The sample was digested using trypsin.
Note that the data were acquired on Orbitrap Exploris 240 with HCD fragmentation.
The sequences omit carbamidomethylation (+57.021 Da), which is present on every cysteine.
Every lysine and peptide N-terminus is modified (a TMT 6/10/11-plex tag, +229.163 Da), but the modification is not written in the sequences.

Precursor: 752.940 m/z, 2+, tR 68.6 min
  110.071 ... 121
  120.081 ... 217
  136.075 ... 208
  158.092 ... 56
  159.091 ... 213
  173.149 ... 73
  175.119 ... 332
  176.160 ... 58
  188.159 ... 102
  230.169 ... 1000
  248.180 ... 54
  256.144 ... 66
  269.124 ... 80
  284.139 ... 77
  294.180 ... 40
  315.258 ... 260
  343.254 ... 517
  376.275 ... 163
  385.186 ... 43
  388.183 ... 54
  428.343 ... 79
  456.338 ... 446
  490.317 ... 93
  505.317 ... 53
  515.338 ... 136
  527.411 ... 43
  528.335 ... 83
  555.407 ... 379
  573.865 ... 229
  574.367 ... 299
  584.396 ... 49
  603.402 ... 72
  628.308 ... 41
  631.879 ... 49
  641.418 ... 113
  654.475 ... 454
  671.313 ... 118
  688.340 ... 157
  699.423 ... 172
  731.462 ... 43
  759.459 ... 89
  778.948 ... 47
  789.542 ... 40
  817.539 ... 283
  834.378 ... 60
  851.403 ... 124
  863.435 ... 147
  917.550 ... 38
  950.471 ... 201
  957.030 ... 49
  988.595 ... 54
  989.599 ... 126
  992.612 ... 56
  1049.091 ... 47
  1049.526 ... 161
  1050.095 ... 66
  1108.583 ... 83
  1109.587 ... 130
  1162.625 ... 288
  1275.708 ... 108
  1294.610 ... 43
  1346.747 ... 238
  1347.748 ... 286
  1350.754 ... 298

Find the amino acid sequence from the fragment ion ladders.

The precursor's neutral mass is 1503.865 Da, given m/z 752.940 and charge 2+.

y-ion series, C-terminus onward, starting at 19.018 (water plus a proton):
y1 175.119: +156.101 = R
y ion 688.340: +513.221 = an open gap
y ion 851.403: +163.063 = Y
y ion 950.471: +99.068 = V
y ion 1162.625: +212.154 = perhaps L/I + V (order unknown)
How far from the last y ion to MH+? 342.25 = L/I with the terminal +229.16

Stepping through the b ions from the N-terminus, beginning from a proton (1.007):
b1 343.254: +342.247 = L/I with the terminal +229.16
b2 456.338: +113.084 = L/I
b3 555.407: +99.069 = V
b4 654.475: +99.068 = V
b5 817.539: +163.064 = Y

Result: LLVVY<513.221>R, incomplete where a mass is shown. Each L may be isoleucine.

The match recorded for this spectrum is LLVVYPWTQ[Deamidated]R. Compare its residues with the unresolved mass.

PWTQ[Deamidated] accounts for the 513.221 gap (calc. 513.222).
Whole peptide: calculated 1503.865 Da, measured 1503.865.

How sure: 98%
Fragment ions:
136.075	imm(Y)
158.092	y1-NH3
159.091	imm(W)
175.119	y1
230.169	whole tag
256.144	int PW-CO
284.139	int PW
315.258	a1
343.254	b1
385.186	int PWT
388.183	y3-NH3
428.343	a2
456.338	b2
527.411	a3
555.407	b3
654.475	b4
671.313	y5-NH3
688.340	y5
789.542	a5
817.539	b5
834.378	y6-NH3
851.403	y6
950.471	y7
1162.625	y9